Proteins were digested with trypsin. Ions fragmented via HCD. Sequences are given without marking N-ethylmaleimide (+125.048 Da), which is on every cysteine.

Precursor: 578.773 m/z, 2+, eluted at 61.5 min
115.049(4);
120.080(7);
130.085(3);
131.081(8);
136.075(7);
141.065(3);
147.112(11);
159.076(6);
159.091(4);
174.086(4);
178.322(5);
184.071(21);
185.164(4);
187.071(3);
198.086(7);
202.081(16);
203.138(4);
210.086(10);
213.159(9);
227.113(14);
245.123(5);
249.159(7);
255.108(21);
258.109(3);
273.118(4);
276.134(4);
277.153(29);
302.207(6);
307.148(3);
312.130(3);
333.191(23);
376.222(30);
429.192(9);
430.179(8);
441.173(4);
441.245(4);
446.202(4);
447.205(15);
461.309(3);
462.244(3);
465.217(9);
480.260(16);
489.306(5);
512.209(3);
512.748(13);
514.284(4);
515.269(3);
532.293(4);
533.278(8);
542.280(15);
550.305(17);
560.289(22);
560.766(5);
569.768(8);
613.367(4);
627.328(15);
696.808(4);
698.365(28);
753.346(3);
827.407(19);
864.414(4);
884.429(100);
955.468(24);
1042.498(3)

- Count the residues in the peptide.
  Number of residues: 11.

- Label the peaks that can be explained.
  y1 +K = 147.112; y2 +W = 333.191; y3 +F = 480.260; y4 +F = 627.328; y5 +A = 698.365; y6 +E = 827.407; y7 +G = 884.429; y8 +A = 955.468; y9 +S = 1042.498; b2 +GG = 115.049; b3 +S = 202.081; b4 +A = 273.118; y1-NH3 = 130.085; y9-H2O^2+ = 512.748; b3-H2O = 184.071; b4-H2O = 255.108; b5-H2O = 312.130; b6-H2O = 441.173; b7-H2O = 512.209; a3 = 174.086; a4 = 245.123; parent-H2O^2+ = 569.768; internal SA-CO = 131.081; internal SA-H2O = 141.065; internal SA = 159.076; internal GE = 187.071; internal AGE = 258.109; immonium F = 120.080; immonium W = 159.091

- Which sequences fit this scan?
  GGSAGEAFFWK
Est. probability: 99%
Runners-up: none

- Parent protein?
  RHTO0S01e04918g1_1 (RHTO0S_01e04918g, A0A061AK34, Rhodotorula toruloides), residues 365 to 375 (other genes whose proteins hold it: 2).

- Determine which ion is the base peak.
  The peak at m/z 884.429 is assigned to y7, which represents the last 7 residues (GEAFFWK), charge 1+.